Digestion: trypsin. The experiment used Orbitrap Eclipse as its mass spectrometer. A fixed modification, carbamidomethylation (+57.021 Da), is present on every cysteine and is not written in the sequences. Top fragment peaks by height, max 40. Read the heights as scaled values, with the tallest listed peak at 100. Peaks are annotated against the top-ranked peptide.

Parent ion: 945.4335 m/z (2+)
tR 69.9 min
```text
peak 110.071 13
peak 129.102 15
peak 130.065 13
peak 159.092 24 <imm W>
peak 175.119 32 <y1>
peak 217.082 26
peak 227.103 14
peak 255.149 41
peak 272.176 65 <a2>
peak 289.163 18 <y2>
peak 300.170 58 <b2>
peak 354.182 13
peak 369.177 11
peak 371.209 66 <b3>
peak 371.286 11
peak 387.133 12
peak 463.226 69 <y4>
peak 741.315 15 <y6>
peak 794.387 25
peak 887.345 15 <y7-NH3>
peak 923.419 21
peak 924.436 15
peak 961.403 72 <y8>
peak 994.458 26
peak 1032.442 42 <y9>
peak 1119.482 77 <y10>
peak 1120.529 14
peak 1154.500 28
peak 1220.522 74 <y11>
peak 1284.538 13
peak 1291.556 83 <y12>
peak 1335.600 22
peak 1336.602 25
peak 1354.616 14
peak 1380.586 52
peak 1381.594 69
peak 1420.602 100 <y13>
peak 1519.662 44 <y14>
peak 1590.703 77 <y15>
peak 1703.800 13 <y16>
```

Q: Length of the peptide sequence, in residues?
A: Residue count: 17.

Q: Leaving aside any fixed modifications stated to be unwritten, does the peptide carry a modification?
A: No modification to report.

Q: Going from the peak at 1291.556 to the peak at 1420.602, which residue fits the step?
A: The interval measures 129.046 and matches glutamate (E), residue mass 129.043.

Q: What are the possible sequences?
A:
  WLAVEATSAGYYDSSNR - 0.99

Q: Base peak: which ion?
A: The annotation at m/z 1420.602 is y13, which stands for the last 13 residues (EATSAGYYDSSNR), charge 1+.

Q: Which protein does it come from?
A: Micronemal protein 15 (MIC15, Q1PA41), residues 105 to 121.